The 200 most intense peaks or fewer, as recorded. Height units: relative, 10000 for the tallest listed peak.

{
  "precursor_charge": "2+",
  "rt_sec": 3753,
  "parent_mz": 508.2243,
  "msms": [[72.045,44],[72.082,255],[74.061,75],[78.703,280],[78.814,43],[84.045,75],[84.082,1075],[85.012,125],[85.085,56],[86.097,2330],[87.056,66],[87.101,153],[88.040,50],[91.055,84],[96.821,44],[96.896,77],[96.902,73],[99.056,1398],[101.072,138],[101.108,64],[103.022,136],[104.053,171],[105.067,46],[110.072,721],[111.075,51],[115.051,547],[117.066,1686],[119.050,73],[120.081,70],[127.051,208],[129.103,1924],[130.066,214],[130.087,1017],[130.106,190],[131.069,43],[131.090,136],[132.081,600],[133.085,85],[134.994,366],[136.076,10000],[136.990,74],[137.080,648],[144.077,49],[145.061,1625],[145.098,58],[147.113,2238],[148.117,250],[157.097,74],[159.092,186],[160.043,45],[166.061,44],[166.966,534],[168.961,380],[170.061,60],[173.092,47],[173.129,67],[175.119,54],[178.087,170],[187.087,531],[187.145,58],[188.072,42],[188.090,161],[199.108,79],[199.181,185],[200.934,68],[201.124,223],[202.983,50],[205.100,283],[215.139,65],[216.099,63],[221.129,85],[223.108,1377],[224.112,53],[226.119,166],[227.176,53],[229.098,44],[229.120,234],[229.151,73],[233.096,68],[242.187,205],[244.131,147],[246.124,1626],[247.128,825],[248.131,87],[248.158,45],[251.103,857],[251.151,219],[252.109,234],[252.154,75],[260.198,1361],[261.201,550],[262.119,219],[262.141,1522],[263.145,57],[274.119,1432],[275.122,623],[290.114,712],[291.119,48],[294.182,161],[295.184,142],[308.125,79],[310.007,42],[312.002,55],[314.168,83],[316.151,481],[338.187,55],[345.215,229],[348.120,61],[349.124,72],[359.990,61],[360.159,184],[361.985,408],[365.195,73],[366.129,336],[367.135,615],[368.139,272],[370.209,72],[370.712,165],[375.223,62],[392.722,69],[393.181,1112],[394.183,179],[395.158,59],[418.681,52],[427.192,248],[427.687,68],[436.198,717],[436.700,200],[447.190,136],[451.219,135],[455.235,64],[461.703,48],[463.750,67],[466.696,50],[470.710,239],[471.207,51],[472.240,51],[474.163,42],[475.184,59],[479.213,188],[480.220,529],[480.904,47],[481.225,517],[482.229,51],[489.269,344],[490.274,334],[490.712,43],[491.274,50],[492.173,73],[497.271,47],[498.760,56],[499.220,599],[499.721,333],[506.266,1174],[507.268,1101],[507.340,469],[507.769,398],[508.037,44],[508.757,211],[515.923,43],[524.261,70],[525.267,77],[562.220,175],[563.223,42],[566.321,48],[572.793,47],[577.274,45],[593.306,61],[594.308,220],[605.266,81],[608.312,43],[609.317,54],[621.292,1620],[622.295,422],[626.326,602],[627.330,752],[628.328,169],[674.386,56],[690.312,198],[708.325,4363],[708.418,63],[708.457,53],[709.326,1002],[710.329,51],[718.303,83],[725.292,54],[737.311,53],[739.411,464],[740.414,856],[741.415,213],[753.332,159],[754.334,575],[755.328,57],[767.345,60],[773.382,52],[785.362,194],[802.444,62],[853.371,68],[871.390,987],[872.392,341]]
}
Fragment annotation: [(147.113, "y1 +K"), (262.141, "y2 +D"), (393.181, "y3 +M"), (506.266, "y4 +L"), (621.292, "y5 +D"), (708.325, "y6 +S"), (871.390, "y7 +Y"), (436.198, "y7++"), (145.061, "b2 +GS"), (308.125, "b3 +Y"), (395.158, "b4 +S"), (129.103, "y1-H2O"), (130.087, "y1-NH3"), (244.131, "y2-H2O"), (690.312, "y6-H2O"), (853.371, "y7-H2O"), (427.192, "y7-H2O++"), (427.687, "y7-NH3++"), (470.710, "y8-H2O++"), (127.051, "b2-H2O"), (290.114, "b3-H2O"), (492.173, "b5-H2O"), (117.066, "a2"), (499.220, "precursor-H2O++"), (201.124, "DL-CO internal"), (223.108, "SY-CO internal"), (229.120, "DL internal"), (251.103, "SY internal"), (316.151, "SDL internal"), (348.120, "YSD-H2O internal"), (360.159, "DLM internal"), (366.129, "YSD internal"), (447.190, "SDLM internal"), (475.184, "DLMD internal"), (479.213, "YSDL internal"), (84.082, "immonium K-NH3"), (86.097, "immonium L/I"), (88.040, "immonium D"), (101.108, "immonium K"), (104.053, "immonium M"), (136.076, "immonium Y"), (85.085, "immonium K-NH3 M+1"), (87.101, "immonium L/I M+1"), (130.106, "y1-H2O M+1"), (131.090, "y1-NH3 M+1"), (137.080, "immonium Y M+1"), (148.117, "y1 M+1"), (224.112, "SY-CO internal M+1"), (252.109, "SY internal M+1"), (263.145, "y2 M+1"), (291.119, "b3-H2O M+1"), (394.183, "y3 M+1"), (436.700, "y7++ M+1"), (471.207, "y8-H2O++ M+1"), (499.721, "precursor-H2O++ M+1"), (622.295, "y5 M+1"), (709.326, "y6 M+1"), (710.329, "y6 M+2"), (872.392, "y7 M+1")]
Putative IDs:
1. GSYSDLMDK | secure, 99%
Mods: none
Intensity explained: 60%
Backbone bonds with an ion: 7 of 8
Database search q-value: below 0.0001
Neutral mass: 1014.434 Da
Further peaks fit a co-eluting peptide: SWLHNDLK/2 at m/z 506.76, with y2 260.198, b2 274.119, y3 375.223, y4 489.269, b4 524.261, y5 626.326, y6 739.411, b6 753.332

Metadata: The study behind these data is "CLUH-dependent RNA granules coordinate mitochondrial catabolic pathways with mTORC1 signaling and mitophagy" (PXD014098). Source organism: Mus musculus. Sample details: material: primary hepatocytes; genotype: liver-specific Cluh knockout. Peptides were produced with trypsin as the protease. Fragmentation: HCD; instrument: Q Exactive.